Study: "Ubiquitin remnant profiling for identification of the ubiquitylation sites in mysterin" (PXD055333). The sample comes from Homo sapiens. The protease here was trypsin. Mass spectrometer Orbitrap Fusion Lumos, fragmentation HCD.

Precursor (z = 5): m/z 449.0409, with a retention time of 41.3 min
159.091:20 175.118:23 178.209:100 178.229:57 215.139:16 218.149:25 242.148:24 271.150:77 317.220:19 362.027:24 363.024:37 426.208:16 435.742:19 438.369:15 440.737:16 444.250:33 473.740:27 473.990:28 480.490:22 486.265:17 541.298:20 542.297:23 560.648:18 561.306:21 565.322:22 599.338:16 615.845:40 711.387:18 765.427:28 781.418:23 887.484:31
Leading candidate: RNPDTQWITK(gg)PVHK(gg)HR (confidence 0.40)
Precursor neutral mass: 2240.168 Da
Fragment assignments: 271.150 b2; 615.845 y8^2+; 444.250 y6^2+; 887.484 y6; 765.427 y10^2+; 175.118 y1; 565.322 y7^2+; 159.091 imm W; 435.742 y6-NH3^2+